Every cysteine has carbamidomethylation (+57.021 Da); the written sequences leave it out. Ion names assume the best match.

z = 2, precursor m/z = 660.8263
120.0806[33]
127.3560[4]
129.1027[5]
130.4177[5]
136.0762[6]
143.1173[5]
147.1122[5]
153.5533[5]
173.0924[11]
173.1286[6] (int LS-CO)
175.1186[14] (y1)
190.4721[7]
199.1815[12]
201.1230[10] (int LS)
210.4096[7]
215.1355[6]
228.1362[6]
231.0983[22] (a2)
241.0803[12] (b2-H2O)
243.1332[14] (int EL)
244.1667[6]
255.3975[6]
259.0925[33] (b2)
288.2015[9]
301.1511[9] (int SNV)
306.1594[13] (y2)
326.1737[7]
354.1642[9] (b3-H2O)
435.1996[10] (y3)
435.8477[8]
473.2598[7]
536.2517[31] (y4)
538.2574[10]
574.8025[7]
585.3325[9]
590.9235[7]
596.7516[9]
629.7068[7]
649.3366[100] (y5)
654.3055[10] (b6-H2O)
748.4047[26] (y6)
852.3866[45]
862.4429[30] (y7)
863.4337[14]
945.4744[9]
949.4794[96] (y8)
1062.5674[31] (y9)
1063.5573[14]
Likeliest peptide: EELSNVLTQ(+0.98)MR 0.99
Mass error: -0.8 ppm
Cleavages seen: 9 of 10
Measured neutral mass: 1319.638 Da

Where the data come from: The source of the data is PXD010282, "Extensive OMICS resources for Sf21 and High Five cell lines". The study's record names Spodoptera frugiperda and Trichoplusia ni. Recorded for this sample: strain: High Five; material: cells; extract: tryptic peptides, high pH reversed-phase prefractionated; method: MaxQuant Andromeda peak list, HCD FTMS. Proteolysis was carried out with trypsin. Fragment peaks have been charge-reduced to 1+ wherever their charge could be determined.